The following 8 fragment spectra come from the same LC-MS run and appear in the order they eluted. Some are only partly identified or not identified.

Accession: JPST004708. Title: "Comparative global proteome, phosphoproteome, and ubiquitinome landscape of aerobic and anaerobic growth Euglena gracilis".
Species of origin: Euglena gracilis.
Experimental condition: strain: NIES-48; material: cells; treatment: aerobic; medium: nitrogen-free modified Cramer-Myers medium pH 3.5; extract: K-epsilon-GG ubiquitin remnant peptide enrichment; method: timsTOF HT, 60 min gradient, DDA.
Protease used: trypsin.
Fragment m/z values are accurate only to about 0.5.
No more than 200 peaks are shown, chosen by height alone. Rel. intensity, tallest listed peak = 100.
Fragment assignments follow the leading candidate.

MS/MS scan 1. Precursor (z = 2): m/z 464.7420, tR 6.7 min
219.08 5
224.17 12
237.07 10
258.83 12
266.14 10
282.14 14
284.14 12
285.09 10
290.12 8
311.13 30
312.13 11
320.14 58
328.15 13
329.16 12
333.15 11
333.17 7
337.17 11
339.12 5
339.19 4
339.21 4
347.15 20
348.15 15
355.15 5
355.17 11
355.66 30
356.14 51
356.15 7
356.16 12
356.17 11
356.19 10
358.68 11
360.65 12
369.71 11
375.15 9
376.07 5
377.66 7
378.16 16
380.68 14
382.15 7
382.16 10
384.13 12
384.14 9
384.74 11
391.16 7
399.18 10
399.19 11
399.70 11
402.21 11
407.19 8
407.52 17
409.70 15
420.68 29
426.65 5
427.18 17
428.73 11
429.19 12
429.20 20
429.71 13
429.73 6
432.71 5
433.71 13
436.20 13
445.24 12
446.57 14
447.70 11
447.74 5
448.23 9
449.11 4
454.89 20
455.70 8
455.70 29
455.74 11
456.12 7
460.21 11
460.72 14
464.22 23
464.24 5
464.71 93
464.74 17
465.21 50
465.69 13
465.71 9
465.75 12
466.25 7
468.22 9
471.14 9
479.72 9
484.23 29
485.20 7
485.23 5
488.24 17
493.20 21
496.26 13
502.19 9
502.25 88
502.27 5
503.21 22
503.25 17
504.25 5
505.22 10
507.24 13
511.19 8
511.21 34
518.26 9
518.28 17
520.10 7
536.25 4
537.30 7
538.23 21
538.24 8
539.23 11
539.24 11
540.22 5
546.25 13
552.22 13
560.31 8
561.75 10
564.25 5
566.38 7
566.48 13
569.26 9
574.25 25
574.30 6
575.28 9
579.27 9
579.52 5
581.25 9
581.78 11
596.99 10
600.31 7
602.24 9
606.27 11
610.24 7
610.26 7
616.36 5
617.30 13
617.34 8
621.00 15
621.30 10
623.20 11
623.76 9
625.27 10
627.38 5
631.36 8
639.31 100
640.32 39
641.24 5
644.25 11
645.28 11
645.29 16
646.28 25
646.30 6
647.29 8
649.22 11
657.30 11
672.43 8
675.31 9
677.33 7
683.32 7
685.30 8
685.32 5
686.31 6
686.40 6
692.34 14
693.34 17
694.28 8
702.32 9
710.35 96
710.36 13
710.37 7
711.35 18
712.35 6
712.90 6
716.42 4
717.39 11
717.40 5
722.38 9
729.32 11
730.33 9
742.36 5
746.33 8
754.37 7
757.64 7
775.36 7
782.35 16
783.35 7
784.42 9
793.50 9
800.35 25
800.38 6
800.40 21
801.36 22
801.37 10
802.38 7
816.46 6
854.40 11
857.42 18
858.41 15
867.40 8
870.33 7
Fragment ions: 639.31 y5, 710.35 y6, 502.25 y4, 320.14 y5^2, 356.14 y6^2, 640.32 y5 isotope, 455.70 parent-H2O^2, 574.25 b5, 857.42 y7, 427.18 b4, 782.35 b7, 645.29 b6, 284.14 y2, 355.17 y3, 337.17 y3-H2O, 266.14 y2-H2O, 290.12 b3, 783.35 b7 isotope, 219.08 b2
Best match: AFAHFAHK - 0.98
Precursor error: -2.2 ppm | Matched intensity: 23%

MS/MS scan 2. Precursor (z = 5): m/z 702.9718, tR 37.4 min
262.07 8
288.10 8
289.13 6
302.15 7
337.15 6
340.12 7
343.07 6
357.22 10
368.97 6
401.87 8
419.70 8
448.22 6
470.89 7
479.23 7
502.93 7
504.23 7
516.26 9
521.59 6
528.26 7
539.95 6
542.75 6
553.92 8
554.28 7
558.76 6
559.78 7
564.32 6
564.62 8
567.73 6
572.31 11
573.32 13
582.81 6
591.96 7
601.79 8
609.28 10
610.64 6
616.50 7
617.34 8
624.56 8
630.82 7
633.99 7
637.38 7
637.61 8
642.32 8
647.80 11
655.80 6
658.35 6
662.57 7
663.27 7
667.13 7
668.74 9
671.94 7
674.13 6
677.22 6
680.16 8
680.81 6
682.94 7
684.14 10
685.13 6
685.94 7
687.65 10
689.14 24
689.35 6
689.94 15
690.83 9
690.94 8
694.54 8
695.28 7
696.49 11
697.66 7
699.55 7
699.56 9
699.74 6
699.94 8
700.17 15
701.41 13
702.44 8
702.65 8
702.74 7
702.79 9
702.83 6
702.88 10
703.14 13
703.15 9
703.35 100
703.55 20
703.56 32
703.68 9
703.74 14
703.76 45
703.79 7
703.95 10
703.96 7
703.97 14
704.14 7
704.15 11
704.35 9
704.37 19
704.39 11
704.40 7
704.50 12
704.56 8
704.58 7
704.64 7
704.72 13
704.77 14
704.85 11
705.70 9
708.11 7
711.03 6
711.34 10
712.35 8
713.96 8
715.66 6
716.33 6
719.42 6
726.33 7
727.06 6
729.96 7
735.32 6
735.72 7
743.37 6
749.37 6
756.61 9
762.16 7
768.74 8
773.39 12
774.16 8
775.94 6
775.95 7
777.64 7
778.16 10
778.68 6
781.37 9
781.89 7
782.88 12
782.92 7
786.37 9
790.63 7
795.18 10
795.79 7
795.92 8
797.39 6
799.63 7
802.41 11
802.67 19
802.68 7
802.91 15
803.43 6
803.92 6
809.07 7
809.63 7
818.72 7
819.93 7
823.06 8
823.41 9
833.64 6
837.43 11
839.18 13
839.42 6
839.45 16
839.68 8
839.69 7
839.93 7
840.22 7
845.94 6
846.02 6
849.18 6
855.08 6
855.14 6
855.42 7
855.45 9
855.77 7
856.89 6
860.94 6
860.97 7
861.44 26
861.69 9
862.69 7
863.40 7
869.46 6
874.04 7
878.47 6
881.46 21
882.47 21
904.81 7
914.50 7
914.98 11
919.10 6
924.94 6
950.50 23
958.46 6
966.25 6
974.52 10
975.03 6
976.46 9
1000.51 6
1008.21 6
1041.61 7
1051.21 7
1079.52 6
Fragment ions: -
Best match: unassigned

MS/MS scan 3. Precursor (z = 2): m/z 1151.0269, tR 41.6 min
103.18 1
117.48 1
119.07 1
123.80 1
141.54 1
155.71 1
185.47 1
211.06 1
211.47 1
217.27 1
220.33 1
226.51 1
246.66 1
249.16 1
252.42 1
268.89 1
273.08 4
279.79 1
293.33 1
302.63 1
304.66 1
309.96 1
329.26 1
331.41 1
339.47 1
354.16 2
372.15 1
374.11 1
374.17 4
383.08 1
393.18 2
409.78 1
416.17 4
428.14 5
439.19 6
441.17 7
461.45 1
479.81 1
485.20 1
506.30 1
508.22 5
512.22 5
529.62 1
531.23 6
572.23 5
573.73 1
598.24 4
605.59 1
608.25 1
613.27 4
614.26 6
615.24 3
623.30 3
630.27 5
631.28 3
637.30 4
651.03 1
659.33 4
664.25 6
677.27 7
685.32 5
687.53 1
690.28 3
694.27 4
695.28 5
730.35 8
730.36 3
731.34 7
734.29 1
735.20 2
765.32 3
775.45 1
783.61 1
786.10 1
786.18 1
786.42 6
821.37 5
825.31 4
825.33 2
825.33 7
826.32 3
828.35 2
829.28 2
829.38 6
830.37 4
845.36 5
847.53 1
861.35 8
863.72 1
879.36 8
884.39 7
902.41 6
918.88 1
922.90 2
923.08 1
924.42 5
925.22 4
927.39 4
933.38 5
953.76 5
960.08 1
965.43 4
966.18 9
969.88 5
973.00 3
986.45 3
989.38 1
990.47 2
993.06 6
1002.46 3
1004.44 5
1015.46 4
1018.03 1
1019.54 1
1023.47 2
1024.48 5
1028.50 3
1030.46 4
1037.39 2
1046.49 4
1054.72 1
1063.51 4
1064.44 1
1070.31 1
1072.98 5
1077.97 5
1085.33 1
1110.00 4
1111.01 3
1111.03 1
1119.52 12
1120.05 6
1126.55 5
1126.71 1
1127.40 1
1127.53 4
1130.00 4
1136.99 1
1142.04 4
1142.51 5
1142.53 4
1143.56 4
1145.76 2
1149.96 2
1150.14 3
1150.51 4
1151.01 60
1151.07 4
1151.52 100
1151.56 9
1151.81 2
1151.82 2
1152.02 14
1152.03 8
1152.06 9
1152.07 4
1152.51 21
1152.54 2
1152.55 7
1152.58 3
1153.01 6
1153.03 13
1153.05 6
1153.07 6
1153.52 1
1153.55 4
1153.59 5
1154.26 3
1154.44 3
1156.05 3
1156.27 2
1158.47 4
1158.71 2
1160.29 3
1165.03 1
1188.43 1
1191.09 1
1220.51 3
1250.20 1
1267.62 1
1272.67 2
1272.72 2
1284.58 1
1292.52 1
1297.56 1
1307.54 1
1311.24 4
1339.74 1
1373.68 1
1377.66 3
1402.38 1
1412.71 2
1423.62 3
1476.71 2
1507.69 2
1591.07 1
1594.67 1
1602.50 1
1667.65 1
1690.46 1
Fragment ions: 730.35 b8, 884.39 b10-H2O, 825.33 y7, 441.17 b5-H2O, 614.26 b7-NH3, 902.41 b10, 786.42 y14^2, 508.22 y4, 924.42 y8, 845.36 b9, 512.22 b6-H2O, 1142.04 parent-H2O^2, 273.08 b3, 1030.46 b11, 637.30 y5, 965.43 y18^2, 1158.47 y10, 613.27 b7-H2O, 694.27 y6, 1377.66 b14, 615.24 b7-NH3 isotope, 826.32 y7 isotope, 354.16 b4-H2O, 828.35 b9-NH3, 1476.71 b15, 393.18 y3, 372.15 b4
Best match: GTNVSATVDGQLSM[Oxidation]VMGEDM[Oxidation]VK - 0.99
Precursor error: +2.5 ppm | Matched intensity: 15%

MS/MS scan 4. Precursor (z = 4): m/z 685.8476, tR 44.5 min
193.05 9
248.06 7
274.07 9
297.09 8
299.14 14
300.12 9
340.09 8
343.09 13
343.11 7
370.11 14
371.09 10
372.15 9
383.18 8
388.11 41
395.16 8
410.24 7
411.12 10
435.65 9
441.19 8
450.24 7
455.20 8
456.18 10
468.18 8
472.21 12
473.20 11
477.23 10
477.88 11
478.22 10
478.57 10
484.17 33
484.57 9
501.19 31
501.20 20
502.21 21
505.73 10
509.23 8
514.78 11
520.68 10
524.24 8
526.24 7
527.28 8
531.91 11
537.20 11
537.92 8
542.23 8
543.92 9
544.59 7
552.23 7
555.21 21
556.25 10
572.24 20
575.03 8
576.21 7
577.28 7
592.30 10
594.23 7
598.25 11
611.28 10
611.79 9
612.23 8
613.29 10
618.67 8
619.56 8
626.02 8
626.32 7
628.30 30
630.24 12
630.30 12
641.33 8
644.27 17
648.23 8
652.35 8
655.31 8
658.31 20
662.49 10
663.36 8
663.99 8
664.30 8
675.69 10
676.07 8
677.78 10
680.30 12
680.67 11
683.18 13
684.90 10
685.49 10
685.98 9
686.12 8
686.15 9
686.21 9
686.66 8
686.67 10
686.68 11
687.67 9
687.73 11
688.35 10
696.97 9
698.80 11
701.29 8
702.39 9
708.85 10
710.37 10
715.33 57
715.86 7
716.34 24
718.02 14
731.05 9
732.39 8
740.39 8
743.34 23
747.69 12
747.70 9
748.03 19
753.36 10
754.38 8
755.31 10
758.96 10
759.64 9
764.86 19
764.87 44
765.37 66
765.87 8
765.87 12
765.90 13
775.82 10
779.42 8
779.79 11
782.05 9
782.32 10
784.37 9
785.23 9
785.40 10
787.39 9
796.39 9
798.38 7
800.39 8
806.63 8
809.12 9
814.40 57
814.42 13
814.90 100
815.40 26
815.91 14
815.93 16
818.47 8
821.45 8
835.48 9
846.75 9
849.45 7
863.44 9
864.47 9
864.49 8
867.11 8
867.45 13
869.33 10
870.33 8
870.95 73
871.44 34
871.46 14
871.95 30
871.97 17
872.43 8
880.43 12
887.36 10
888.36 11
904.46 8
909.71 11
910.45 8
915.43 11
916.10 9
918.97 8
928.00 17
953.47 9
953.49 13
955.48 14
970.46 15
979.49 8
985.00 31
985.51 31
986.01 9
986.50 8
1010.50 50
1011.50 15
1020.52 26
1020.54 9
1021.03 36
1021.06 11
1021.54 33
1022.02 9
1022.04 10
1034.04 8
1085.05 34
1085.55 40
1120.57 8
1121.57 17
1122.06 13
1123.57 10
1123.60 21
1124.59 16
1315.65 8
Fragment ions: 814.90 y14^2, 870.95 y15^2, 765.37 y13^2, 715.33 y12^2, 388.11 b4, 1085.55 y19^2, 1021.03 y18^2, 484.17 b5-NH3, 985.51 y17^2, 501.19 b5, 572.24 b6, 1121.57 y9, 887.36 b9, 274.07 b3, 1120.57 y20^2, 701.29 b7, 1315.65 y11
Best match: SDANLAEADIIVVNGHEIKC[Carbamidomethyl]IMATR - 0.99
Precursor error: -2.6 ppm | Matched intensity: 21%

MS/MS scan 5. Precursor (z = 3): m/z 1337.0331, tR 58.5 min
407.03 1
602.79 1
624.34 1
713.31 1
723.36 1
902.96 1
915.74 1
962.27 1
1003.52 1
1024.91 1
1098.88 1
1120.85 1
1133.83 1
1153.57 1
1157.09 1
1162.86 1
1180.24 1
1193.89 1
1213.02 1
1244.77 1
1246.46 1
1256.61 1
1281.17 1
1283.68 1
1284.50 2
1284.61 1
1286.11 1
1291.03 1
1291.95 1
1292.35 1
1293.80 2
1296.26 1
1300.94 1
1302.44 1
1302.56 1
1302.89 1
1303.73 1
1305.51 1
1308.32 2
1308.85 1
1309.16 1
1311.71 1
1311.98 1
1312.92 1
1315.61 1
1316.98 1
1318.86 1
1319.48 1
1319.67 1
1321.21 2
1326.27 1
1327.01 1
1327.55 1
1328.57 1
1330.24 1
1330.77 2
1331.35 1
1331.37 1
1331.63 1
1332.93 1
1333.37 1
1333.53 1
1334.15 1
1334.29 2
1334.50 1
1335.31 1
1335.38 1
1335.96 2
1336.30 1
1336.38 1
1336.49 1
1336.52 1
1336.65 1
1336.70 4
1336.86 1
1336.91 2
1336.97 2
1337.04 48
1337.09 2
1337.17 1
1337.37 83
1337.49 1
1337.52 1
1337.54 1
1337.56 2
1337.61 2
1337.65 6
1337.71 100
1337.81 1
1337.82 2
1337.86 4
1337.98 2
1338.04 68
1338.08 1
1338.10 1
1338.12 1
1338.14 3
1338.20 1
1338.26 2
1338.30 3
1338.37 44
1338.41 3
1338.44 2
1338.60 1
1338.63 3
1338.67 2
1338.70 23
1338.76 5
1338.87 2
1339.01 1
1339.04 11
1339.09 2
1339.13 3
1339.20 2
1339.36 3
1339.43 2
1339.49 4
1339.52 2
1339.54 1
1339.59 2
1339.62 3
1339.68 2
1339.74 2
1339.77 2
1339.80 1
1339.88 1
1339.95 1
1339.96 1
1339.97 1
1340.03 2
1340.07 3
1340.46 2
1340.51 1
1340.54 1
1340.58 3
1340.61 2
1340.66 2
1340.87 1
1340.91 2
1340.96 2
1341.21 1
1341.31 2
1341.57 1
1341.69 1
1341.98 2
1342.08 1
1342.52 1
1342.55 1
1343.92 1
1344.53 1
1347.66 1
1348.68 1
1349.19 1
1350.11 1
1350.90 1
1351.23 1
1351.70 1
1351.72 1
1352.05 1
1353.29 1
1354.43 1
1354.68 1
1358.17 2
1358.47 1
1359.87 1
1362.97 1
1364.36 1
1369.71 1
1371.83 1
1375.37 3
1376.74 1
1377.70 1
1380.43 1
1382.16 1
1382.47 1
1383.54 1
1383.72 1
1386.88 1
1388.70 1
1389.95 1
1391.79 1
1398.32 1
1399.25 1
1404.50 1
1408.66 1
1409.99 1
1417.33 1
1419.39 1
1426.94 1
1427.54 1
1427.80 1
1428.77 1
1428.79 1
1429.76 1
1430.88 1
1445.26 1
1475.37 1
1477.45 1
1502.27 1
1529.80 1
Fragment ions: -
Best match: unknown

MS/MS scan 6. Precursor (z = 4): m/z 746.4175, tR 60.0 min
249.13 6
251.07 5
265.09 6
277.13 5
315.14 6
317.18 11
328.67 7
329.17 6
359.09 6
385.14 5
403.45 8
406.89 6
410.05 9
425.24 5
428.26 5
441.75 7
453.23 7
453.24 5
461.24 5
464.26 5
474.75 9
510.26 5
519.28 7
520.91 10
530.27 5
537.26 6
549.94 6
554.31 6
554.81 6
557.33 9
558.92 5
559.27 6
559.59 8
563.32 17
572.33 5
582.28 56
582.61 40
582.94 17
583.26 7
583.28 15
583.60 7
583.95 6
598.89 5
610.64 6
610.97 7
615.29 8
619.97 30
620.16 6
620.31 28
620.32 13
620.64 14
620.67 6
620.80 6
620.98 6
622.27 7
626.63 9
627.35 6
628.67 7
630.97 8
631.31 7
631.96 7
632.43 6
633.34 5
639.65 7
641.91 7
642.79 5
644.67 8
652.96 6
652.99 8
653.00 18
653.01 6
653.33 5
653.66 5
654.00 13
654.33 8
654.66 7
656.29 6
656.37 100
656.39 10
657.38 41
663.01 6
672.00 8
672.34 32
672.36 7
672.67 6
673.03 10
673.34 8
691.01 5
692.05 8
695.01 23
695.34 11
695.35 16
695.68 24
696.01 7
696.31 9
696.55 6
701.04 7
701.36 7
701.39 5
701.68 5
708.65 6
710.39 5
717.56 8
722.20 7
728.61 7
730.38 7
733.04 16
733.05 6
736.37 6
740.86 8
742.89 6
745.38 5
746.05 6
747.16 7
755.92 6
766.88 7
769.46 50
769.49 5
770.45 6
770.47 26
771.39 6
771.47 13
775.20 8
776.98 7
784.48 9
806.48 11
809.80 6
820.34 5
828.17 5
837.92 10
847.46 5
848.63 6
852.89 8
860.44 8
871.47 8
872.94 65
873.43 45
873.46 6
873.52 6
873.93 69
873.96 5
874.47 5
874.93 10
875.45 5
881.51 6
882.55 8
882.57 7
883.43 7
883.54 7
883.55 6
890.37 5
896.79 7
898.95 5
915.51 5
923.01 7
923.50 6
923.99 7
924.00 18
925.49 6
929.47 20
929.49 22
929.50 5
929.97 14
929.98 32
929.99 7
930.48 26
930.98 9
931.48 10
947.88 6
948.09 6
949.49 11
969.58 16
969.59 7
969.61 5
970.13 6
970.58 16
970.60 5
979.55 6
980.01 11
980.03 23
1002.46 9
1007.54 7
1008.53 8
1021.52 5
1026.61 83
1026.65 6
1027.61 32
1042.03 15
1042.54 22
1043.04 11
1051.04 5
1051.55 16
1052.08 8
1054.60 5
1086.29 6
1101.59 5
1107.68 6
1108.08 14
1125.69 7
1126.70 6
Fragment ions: 656.37 y6, 1026.61 y10, 872.94 b15^2, 582.28 b15^3, 769.46 y7, 929.98 b16^2, 672.34 b18^3 or b11^2, 619.97 y12^2 or b16^3, 969.58 y9, 317.18 y3, 1002.46 b8, 615.29 b10^2, 882.55 y8, 1125.69 y11, 1126.70 y11 isotope
Best match: M[Oxidation]RVSEVFHARLSMLAIVGSILPELLGK - 0.90; alternatively MRVSEVFHARLSM[Oxidation]LAIVGSILPELLGK - 0.05
Positional isomers that this scan does not fully resolve.
Precursor error: -5.0 ppm | Matched intensity: 23%

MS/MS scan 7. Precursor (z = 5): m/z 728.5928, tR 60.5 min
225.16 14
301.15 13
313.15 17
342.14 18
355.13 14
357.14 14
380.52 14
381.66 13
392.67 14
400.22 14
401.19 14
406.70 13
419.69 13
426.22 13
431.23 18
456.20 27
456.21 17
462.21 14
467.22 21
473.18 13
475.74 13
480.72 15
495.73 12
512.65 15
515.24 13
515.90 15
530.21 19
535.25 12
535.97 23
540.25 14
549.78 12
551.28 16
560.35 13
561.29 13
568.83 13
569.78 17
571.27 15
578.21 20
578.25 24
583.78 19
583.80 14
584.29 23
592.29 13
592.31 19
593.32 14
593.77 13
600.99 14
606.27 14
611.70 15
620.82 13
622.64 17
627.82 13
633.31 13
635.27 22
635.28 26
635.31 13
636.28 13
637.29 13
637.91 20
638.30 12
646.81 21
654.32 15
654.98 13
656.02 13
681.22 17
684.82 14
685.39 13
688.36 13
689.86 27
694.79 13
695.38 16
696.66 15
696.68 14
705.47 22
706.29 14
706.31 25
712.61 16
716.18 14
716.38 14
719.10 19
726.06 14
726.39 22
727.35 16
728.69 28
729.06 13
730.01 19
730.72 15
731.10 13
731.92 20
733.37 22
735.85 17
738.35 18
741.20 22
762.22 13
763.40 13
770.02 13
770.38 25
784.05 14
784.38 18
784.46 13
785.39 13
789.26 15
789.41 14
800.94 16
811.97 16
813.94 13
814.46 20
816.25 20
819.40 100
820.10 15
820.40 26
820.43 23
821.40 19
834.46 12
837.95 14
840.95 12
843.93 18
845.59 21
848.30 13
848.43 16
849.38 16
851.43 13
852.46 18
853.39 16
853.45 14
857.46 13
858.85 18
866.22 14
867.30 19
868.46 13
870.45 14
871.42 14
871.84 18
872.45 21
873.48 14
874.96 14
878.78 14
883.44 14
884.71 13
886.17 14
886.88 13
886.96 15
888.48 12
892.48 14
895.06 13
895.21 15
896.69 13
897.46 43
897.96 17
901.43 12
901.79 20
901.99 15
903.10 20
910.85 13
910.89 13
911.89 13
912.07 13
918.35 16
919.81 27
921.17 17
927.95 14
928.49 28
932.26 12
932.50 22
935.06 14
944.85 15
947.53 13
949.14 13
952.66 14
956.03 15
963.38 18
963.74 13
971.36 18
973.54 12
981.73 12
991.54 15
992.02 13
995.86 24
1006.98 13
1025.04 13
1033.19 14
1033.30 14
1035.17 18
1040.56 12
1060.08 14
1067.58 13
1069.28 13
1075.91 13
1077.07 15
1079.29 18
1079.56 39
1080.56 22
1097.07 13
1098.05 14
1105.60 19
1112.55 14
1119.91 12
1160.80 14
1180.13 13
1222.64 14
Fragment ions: 819.40 y7, 897.46 b26-H2O^3 or b26-NH3^3, 1079.56 y9, 456.20 b5, 635.28 y5, 706.31 y6, 770.38 b9, 578.25 y4, 1080.56 y9 isotope, 932.50 y8, 342.14 b4, 883.44 b10
Best match: GGLNNVTGGLWLTDVAHHHLALAVLFILAGHMYK - 0.90
Precursor error: -1.9 ppm | Matched intensity: 12%

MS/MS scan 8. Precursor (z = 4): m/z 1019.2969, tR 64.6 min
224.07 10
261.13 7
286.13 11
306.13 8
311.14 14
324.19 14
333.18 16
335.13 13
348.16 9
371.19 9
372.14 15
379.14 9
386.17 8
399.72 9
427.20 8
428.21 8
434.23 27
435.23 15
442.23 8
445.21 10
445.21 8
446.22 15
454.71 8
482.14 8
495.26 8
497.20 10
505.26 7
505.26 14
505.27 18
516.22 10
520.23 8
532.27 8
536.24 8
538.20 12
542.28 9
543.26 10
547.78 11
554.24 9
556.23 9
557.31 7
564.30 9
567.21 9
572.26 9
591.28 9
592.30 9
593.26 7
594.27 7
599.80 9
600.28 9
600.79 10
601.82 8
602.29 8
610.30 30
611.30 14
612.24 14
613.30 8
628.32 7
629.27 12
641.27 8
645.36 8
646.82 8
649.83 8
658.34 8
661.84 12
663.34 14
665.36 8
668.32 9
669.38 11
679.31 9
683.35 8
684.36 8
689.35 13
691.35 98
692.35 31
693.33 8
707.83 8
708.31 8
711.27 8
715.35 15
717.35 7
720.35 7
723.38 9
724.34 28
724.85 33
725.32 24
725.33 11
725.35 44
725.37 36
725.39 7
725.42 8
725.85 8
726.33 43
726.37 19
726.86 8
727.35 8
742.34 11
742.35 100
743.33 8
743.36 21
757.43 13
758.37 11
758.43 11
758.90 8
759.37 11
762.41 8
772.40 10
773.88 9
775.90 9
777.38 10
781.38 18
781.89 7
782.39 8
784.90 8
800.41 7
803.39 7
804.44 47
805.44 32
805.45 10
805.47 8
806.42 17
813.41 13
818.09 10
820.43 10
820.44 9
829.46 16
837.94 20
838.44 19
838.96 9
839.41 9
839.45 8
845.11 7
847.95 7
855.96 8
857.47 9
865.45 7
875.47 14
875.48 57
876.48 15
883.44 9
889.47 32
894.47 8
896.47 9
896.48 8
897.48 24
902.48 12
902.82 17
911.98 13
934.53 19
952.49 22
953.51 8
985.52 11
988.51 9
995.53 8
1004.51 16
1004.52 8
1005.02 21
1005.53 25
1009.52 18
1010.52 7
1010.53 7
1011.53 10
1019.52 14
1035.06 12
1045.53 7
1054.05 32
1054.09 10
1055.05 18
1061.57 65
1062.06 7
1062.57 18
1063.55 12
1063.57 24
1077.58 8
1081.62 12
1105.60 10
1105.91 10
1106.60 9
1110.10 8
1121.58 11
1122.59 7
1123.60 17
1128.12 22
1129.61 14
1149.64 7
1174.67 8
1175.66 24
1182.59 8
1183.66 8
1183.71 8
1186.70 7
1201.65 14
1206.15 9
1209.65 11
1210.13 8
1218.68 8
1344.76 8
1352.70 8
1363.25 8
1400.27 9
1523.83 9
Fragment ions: 742.35 b8, 691.35 y6, 1061.57 y9, 875.48 y8, 804.44 y7, 725.35 b8-NH3, 724.85 b15^2, 1054.05 b20^2, 692.35 y6 isotope, 724.34 b8-H2O, 434.23 y4, 952.49 b10, 934.53 b10-H2O, 505.27 y5, 1009.52 b11, 333.18 y3, 1004.51 b19^2, 876.48 y8 isotope, 612.24 b7-NH3, 629.27 b7, 1105.60 b12-NH3, 554.24 b6-H2O, 572.26 b6, 857.47 y8-H2O, 1400.27 b26^2, 1523.83 y13, 743.33 b8 isotope, 1218.68 b13-H2O, 953.51 b10 isotope, 1174.67 y10, 762.41 y13^2, 1010.52 b11 isotope
Best match: LNGEGTGLPLGINDPILFWVMLTVFTTIWALWATSVK - 0.90
Precursor error: -3.8 ppm | Matched intensity: 30%